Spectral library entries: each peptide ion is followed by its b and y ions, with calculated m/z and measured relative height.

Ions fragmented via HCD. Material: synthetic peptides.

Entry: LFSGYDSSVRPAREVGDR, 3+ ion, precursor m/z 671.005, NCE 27
<pre>
175.119 [999] <y1>
664.855 [333] <y12^2>
875.927 [666] <y16^2>
918.947 [666] <b17^2>
</pre>

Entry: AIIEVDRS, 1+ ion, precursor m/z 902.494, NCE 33
<pre>
185.128 [250] <b2>
262.151 [999] <y2>
298.213 [310] <b3>
427.255 [539] <b4>
476.246 [440] <y4>
526.324 [100] <b5>
605.289 [70] <y5>
797.452 [380] <b7>
</pre>

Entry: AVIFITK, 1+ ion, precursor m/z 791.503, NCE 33
<pre>
147.113 [120] <y1>
171.113 [170] <b2>
248.160 [330] <y2>
284.197 [999] <b3>
361.245 [270] <y3>
431.265 [649] <b4>
508.313 [340] <y4>
544.349 [80] <b5>
621.397 [140] <y5>
645.397 [40] <b6>
</pre>

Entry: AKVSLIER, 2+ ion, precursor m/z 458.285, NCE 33
<pre>
175.119 [310] <y1>
200.139 [290] <b2>
299.208 [140] <b3>
304.162 [40] <y2>
417.246 [80] <y3>
422.766 [90] <y7^2>
530.330 [100] <y4>
617.362 [819] <y5>
716.430 [999] <y6>
</pre>

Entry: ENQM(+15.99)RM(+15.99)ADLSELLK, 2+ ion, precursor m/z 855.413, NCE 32
<pre>
147.113 [999] <y1>
260.197 [729] <y2>
373.281 [390] <y3>
502.324 [160] <y4>
504.697 [250] <b8^2>
561.239 [190] <b9^2>
589.356 [80] <y5>
604.755 [180] <b10^2>
669.277 [250] <b11^2>
702.440 [450] <y6>
725.819 [70] <b12^2>
790.892 [70] <y13^2>
817.467 [70] <y7>
1008.387 [270] <b8>
1121.471 [170] <b9>
1337.546 [280] <b11>
1450.630 [90] <b12>
</pre>

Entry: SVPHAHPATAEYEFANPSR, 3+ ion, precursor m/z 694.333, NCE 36
<pre>
175.119 [220] <y1>
187.108 [200] <b2>
262.151 [40] <y2>
359.204 [500] <y3>
363.688 [30] <b7^2>
399.206 [40] <b8^2>
449.730 [50] <b9^2>
473.247 [400] <y4>
485.249 [20] <b10^2>
492.257 [80] <b5>
544.284 [669] <y5>
549.770 [100] <b11^2>
629.315 [210] <b6>
678.315 [50] <y12^2>
691.352 [999] <y6>
795.371 [30] <y14^2>
797.405 [30] <b8>
820.395 [689] <y7>
899.419 [30] <y16^2>
947.945 [70] <y17^2>
969.490 [30] <b10>
983.458 [539] <y8>
1098.533 [110] <b11>
1112.501 [220] <y9>
1183.538 [150] <y10>
1284.585 [190] <y11>
1355.623 [70] <y12>
1452.675 [430] <y13>
</pre>